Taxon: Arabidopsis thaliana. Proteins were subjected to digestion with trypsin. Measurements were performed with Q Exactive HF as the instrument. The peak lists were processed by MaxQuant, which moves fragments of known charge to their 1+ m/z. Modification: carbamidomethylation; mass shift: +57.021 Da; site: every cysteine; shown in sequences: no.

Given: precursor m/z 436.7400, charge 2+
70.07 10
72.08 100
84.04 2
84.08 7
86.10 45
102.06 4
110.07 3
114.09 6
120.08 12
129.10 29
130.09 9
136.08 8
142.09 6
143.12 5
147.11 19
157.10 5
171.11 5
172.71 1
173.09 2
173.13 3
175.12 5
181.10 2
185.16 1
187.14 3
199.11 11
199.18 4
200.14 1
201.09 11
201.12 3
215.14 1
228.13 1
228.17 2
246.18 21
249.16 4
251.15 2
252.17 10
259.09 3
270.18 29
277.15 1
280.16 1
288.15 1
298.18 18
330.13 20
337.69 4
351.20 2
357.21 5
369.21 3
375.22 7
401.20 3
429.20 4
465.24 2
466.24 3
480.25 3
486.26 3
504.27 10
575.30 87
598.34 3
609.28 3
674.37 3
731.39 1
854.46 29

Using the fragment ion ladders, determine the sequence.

The uncharged mass of the precursor at m/z 436.7400 (2+) is 871.465 Da.

y series, read from the C-terminus, starting from water plus a proton (19.018):
y1 147.11: +128.09 = K
y2 246.18: +99.07 = V
y3 375.22: +129.04 = E
y4 504.27: +129.05 = E
y5 575.30: +71.03 = A
y6 674.37: +99.07 = V
y7 731.39: +57.02 = G
Taking the last y ion from MH+ leaves 141.08 = L/I with the terminal +27.99

b series, N-terminal residue first, counted from a proton (1.007):
b1 142.09: +141.08 = L/I with the terminal +27.99
b2 199.11: +57.02 = G
b3 298.18: +99.07 = V
b4 369.21: +71.03 = A

Sequence matched: (+27.99)-LGVAEEVK (theoretical mass 871.465 Da). Telling L from I takes more than these masses.

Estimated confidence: fairly confident, 85%
Explained peaks: imm. V (72.08), y5 (575.30), imm. L/I (86.10), y1-H2O (129.10), a3 (270.18), y2 (246.18), internal AEE (330.13), y1 (147.11), b3 (298.18), b2 (199.11), internal AE (201.09), y4 (504.27), y1-NH3 (130.09), y3 (375.22), imm. K-NH3 (84.08), b1 (142.09), a1 (114.09), internal GV (157.10), y3-H2O (357.21), a2 (171.11), internal VAEE (429.20), imm. E (102.06), y6²⁺ (337.69), b6-H2O (609.28), b5-H2O (480.25), y6 (674.37), y4-H2O (486.26), internal EE (259.09), b4 (369.21), b4-H2O (351.20), imm. E-H2O (84.04), b2-H2O (181.10), y2-H2O (228.17), internal AE-CO (173.09), b3-H2O (280.16), y5²⁺ (288.15), y7 (731.39), internal GVA (228.13)